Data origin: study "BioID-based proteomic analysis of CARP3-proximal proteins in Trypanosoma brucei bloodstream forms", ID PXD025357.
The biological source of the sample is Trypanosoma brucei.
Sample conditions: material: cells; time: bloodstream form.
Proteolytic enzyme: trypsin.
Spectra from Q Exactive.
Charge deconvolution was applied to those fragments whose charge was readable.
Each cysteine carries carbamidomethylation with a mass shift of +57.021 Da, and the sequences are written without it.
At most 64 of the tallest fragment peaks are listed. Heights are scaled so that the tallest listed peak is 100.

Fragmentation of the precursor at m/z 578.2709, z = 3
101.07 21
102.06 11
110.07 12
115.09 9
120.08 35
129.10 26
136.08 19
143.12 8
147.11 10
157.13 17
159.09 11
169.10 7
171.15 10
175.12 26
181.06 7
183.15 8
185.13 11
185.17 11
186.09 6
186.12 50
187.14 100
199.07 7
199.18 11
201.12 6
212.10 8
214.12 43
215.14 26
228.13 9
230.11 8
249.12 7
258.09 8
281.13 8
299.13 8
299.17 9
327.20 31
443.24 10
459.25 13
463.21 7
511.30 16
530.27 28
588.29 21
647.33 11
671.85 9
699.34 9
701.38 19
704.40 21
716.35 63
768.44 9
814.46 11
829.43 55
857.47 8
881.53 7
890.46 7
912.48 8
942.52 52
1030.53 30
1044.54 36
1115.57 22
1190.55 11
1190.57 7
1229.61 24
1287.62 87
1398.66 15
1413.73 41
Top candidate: ESTQPCSELLEHFR (99%)
Mods: only the fixed ones; Monoisotopic mass: 1731.7886 Da; Error: +1.3 ppm; Intensity explained: 26%; Neutral mass: 1731.791 Da
Labelled peaks: 1287.62 = y10 | 120.08 = immonium F | 1030.53 = y8 | 175.12 = y1 | 588.29 = y4 | 101.07 = immonium Q | 701.38 = y5 | 1398.66 = y11-NH3 | 459.25 = y3 | 110.07 = immonium H | 814.46 = y6 | 102.06 = a1 | 699.34 = y11-H2O++ | 199.07 = b2-H2O | 1190.57 = y9